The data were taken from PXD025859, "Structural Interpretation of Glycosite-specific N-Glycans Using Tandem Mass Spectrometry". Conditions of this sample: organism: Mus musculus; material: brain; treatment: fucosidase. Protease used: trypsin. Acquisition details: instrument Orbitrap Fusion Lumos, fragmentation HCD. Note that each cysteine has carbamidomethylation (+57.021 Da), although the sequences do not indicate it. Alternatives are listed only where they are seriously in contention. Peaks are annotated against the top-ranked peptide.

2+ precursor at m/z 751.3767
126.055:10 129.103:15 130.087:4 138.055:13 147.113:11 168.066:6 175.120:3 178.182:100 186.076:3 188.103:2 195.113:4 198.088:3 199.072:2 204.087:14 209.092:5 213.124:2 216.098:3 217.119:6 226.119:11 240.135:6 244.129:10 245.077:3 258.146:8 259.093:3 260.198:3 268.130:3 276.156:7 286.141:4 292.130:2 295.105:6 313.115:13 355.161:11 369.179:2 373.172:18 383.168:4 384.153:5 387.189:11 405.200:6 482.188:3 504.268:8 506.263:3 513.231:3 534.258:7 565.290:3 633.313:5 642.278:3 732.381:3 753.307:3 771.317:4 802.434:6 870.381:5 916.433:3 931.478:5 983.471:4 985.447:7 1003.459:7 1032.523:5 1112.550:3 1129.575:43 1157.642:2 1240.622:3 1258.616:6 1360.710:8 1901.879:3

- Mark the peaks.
  * 1129.575 = y10
* 373.172 = b3
* 129.103 = y1-18
* 226.119 = b2-18
* 355.161 = b3-18
* 147.113 = y1
* 244.129 = b2
* 802.434 = y7
* 1258.616 = y11
* 1032.523 = y9
* 931.478 = y8
* 130.087 = y1-17
* 642.278 = internal PTEGQE
* 260.198 = y2
* 565.290 = y10(2+)
* 1112.550 = y10-17
* 513.231 = internal PTEGQ

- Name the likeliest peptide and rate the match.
  DKEPTEGQEEVLK 99%